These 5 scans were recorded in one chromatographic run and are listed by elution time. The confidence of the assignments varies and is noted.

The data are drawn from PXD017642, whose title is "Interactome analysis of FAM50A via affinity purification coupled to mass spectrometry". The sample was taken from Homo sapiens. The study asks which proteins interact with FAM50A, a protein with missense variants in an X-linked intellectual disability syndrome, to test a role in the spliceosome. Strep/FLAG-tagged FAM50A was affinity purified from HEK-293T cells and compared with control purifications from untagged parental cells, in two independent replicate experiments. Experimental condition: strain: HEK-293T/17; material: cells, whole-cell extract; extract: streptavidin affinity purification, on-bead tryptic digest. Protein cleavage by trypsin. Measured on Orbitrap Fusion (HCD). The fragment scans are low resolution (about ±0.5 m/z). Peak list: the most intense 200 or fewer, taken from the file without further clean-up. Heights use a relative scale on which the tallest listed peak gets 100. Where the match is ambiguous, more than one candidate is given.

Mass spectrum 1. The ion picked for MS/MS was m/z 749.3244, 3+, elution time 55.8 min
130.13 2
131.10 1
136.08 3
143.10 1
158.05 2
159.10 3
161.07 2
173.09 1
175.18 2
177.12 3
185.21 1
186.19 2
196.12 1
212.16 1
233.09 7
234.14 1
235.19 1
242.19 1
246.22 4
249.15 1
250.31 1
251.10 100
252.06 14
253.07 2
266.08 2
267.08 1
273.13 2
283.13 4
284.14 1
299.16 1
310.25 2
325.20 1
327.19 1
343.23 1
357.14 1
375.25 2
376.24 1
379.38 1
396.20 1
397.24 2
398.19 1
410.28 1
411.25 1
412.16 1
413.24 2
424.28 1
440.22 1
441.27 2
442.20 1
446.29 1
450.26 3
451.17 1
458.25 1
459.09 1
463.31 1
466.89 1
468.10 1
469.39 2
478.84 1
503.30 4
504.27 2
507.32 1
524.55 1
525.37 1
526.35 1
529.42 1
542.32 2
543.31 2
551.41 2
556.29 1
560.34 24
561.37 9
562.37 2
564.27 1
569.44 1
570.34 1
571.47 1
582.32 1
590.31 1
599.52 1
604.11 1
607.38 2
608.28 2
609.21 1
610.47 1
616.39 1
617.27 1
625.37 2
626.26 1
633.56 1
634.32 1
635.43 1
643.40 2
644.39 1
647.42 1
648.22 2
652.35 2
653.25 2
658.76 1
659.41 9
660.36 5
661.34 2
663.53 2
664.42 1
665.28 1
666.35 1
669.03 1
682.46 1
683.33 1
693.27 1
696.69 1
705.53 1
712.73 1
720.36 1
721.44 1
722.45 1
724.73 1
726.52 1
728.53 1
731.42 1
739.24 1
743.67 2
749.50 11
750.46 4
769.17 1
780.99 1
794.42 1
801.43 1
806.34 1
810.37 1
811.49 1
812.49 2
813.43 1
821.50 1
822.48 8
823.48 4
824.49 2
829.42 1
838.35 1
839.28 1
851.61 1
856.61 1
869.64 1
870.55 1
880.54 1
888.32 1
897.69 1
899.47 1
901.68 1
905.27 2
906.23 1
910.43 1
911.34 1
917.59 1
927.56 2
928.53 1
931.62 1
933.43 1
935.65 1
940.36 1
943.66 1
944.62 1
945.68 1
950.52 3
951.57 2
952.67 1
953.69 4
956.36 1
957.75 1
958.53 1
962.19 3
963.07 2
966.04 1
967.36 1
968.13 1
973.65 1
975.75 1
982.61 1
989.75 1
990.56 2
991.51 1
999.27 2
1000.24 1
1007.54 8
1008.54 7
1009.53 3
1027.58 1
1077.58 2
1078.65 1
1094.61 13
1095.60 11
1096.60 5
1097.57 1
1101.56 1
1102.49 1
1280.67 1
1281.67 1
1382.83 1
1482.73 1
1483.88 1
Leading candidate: EERSGMTTDDDAVSEMKMGR selected as M+1
P(correct): 50%
Alternatives: something else 50%
What each peak is: 1007.54: b18++ or b9, 246.22: y4++, 175.18: y1, 375.25: y10+++, 542.32: b5-NH3, 812.49: b15++

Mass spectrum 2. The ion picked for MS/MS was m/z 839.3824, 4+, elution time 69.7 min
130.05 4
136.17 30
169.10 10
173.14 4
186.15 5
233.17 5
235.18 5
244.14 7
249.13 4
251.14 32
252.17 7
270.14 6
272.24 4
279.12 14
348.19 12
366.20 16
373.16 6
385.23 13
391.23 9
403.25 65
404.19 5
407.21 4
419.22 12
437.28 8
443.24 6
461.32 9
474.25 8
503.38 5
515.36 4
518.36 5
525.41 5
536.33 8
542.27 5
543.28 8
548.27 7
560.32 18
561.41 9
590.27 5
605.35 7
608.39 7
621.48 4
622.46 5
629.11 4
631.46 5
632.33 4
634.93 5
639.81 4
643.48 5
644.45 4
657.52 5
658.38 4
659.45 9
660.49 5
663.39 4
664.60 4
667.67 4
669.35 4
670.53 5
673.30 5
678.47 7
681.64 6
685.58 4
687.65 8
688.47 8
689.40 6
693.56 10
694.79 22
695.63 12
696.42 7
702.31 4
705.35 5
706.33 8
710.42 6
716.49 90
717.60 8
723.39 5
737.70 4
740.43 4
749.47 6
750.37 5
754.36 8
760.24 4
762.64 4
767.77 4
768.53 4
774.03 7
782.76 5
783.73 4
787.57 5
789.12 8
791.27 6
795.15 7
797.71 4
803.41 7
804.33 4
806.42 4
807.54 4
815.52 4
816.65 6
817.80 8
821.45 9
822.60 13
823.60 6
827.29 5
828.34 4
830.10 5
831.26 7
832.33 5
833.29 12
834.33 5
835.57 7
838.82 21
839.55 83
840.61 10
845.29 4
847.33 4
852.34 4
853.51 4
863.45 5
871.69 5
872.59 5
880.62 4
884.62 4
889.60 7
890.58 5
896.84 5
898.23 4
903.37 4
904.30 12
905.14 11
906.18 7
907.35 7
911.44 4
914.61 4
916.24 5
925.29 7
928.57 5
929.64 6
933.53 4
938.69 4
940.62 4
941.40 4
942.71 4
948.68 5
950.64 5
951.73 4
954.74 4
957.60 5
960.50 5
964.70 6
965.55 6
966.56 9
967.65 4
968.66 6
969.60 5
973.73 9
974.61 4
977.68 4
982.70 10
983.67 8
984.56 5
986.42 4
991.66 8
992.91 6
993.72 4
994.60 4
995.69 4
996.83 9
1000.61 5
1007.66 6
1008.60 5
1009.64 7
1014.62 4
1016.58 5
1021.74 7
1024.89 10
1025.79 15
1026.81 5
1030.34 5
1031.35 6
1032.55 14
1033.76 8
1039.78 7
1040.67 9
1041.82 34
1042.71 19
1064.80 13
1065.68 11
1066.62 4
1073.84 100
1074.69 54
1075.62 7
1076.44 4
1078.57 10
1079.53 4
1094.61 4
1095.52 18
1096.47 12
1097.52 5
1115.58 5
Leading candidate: SGNSDVYENEIPGGQYTN[Deamidated]LHFQAHSM[Oxidation]GLGSK
P(correct): 35%
Alternatives: SGNSDVYENEIPGGQYTNLHFQ[Deamidated]AHSM[Oxidation]GLGSK 15%; SGNSDVYENEIPGGQYTNLHFQAHSM[Oxidation]GLGSK selected as M+1 10%; something else 40%
What each peak is (top candidate): 1073.84: y20++, 716.49: y20+++, 136.17: Y immonium, 1095.52: b10, 560.32: b6, 1025.79: y19++, 1096.47: b10 M+1, 1078.57: b10-NH3, 561.41: b6 M+1, 966.56: b9, 461.32: y5 or b5, 706.33: b7-NH3, 754.36: y21+++, 608.39: y6, 723.39: b7, 1079.53: b10-NH3 M+1, 967.65: b9 M+1

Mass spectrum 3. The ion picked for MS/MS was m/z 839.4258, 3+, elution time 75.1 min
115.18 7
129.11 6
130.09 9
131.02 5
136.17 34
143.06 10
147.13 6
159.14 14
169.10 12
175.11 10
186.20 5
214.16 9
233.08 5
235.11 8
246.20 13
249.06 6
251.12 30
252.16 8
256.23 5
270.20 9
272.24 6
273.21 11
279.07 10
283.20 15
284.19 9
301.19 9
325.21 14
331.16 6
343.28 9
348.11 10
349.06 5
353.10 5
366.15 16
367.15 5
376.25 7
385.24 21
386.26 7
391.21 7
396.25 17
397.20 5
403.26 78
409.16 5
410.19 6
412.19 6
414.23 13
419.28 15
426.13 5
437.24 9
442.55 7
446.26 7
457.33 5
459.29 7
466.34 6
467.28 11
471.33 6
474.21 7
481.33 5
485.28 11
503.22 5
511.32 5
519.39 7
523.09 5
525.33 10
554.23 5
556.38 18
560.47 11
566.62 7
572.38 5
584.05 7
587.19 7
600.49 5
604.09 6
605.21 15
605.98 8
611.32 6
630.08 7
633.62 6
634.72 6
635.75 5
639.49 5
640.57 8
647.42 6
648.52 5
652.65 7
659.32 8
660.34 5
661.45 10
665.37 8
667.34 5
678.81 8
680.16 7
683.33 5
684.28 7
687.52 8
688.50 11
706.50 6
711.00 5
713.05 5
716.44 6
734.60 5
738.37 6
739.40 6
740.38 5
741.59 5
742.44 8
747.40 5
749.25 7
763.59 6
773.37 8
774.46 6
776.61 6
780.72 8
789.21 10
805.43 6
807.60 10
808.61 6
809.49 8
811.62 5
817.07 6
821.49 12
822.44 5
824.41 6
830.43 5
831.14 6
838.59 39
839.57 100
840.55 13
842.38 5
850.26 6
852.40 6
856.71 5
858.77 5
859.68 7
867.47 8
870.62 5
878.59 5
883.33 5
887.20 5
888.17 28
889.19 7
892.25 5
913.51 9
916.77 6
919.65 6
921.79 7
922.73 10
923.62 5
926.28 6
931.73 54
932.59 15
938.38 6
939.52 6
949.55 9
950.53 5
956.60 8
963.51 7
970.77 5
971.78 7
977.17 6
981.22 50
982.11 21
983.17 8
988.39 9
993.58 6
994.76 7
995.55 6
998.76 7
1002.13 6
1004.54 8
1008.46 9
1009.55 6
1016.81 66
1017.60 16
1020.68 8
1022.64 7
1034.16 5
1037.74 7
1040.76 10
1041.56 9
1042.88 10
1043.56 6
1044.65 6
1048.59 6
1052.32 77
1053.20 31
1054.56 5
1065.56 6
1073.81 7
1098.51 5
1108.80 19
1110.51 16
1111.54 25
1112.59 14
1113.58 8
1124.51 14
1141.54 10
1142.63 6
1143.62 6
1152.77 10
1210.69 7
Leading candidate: no reliable match

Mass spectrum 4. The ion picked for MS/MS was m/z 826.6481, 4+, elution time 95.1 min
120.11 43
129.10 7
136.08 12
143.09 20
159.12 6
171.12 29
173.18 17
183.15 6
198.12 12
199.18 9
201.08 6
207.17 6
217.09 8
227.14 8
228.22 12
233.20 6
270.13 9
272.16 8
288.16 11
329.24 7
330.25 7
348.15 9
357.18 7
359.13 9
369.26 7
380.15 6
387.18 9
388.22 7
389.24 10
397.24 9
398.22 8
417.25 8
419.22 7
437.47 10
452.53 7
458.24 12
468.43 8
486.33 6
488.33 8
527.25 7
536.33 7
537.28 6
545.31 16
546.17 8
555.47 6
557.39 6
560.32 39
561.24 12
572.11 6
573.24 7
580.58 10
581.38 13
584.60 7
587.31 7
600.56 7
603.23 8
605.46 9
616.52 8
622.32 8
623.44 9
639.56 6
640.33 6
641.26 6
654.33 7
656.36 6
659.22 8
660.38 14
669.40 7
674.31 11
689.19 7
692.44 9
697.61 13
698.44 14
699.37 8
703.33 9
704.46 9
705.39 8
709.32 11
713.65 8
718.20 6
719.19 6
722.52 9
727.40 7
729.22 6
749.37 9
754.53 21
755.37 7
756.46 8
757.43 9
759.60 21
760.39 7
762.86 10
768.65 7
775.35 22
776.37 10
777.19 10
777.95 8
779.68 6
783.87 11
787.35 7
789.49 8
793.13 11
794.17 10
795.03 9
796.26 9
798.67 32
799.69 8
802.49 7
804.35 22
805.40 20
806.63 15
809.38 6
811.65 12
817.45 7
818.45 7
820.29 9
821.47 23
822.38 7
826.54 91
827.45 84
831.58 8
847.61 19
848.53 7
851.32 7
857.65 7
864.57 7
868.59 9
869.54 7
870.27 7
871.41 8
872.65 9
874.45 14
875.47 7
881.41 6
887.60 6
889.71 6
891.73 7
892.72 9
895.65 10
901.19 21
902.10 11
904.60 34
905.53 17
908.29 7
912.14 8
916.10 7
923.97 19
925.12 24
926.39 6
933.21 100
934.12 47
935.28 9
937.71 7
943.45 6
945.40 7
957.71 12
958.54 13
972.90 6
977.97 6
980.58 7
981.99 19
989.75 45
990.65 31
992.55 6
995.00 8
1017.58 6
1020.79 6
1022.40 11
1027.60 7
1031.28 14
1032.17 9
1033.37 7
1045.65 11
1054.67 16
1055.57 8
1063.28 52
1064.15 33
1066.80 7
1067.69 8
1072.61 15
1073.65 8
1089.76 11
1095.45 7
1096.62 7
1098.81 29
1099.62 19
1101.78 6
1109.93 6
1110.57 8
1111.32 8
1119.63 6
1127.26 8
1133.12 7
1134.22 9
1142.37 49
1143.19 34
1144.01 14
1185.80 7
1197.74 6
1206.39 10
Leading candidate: VATDASFTVQSAFLGNSVLGHLENM[Oxidation]HPDNSK selected as M+1
P(correct): 40%
Alternatives: VATDASFTVQSAFLGNSVLGHLEN[Deamidated]M[Oxidation]HPDNSK 35%; VATDASFTVQSAFLGN[Deamidated]SVLGHLENM[Oxidation]HPDNSK 15%
Organism: Homo sapiens
What each peak is (top candidate): 933.21: y17++, 1063.28: y19++, 1142.37: y21++, 989.75: y18++, 120.11: F immonium, 560.32: y5, 904.60: y16++, 171.12: b2, 1098.81: y20++, 775.35: b8-H2O, 143.09: a2, 847.61: y15++, 545.31: b6, 874.45: b9-H2O, 958.54: y8, 458.24: b5, 561.24: y5 M+1, 674.31: b7-H2O, 776.37: b8-H2O M+1, 1206.39: y22++, 348.15: y3, 692.44: b7, 387.18: b4, 272.16: b3, 875.47: b9-H2O M+1

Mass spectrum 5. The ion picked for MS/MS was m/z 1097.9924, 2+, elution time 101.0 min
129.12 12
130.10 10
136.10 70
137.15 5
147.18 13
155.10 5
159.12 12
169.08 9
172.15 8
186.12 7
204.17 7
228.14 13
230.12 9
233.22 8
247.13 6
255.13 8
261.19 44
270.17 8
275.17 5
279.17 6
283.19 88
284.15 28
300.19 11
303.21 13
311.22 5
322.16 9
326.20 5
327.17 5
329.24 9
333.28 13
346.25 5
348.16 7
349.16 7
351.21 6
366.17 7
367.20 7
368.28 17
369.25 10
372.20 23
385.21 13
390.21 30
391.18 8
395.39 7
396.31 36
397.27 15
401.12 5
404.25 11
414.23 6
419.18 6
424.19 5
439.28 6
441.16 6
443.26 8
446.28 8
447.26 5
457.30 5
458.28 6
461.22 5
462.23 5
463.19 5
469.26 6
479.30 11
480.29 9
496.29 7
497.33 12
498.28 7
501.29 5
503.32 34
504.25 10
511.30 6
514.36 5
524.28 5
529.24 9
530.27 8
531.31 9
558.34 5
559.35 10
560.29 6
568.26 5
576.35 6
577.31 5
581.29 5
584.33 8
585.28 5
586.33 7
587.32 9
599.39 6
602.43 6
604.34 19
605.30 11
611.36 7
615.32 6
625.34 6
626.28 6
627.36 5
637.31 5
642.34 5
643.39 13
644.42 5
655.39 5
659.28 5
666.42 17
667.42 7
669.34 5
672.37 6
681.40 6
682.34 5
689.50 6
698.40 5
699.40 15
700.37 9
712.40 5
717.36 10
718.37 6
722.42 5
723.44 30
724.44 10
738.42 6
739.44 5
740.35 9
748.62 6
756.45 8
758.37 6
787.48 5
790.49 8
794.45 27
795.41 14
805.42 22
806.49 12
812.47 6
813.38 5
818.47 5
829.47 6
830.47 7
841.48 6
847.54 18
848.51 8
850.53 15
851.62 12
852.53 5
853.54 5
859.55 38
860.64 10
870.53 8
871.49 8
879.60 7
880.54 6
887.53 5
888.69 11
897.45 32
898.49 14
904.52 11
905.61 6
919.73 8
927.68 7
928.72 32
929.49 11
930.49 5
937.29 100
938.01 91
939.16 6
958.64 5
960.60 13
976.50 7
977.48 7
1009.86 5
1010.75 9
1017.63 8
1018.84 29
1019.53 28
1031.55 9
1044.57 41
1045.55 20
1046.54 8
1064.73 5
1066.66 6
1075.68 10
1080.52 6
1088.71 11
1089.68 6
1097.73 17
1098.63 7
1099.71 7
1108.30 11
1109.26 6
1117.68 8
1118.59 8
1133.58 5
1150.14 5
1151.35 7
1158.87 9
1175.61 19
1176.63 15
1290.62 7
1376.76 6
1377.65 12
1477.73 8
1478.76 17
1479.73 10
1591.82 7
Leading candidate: SAYPGQITSN[+0.9840]MFCAGYLEGGK
P(correct): 80%
Alternatives: something else 20%
What each peak is: 937.29: y18++, 136.10: Y immonium, 261.19: y3, 1044.57: y10, 503.32: y5, 897.45: y9, 928.72: y18-H2O++, 390.21: y4, 723.44: y7, 794.45: y8, 372.20: y4-H2O, 1045.55: y10 M+1, 1175.61: y11, 604.34: b6, 666.42: y6, 1478.76: y14, 1176.63: y11 M+1, 699.40: b7-H2O, 898.49: y9 M+1, 795.41: y8 M+1, 147.18: y1, 159.12: b2, 129.12: y1-H2O, 1377.65: y13, 717.36: b7, 504.25: y5 M+1, 724.44: y7 M+1, 1479.73: y14 M+1, 322.16: b3, 587.32: b6-NH3, 790.49: a8, 667.42: y6 M+1, 1591.82: y15, 586.33: b6-H2O, 204.17: y2, 1290.62: y12, 419.18: b4, 458.28: b5-H2O, 576.35: a6, 718.37: b7 M+1, 818.47: b8, 887.53: b9-H2O, 1133.58: b11-H2O